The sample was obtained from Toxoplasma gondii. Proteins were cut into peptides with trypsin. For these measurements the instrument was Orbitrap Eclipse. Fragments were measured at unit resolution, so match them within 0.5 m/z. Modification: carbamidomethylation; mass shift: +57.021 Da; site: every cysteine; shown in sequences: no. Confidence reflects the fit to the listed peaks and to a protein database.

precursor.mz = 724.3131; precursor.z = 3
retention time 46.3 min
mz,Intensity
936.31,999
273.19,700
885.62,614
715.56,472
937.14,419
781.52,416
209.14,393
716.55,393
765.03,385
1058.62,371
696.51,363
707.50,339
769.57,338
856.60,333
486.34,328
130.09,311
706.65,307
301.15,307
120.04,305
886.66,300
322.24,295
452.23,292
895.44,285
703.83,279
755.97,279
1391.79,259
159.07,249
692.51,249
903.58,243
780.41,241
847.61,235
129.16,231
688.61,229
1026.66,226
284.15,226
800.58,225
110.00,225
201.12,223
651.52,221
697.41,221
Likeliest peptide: NWTGIAHPDFHN[+0.9840]GDAETCK
Estimated probability: 55%
Next best: none
Measured neutral mass: 2169.917 Da
Peak labels: 110.00: imm. H; 120.04: imm. F; 129.16: y1-H2O; 159.07: imm. W; 273.19: a2; 284.15: b2-NH3; 301.15: b2; 322.24: b6 2+; 696.51: y12 2+ or b12 2+; 755.97: y13-H2O 2+; 765.03: y13 2+; 780.41: y7 or b7; 800.58: y14 2+; 856.60: y15 2+; 885.62: y16 2+; 895.44: y8; 936.31: y17 2+; 1391.79: b12 or y12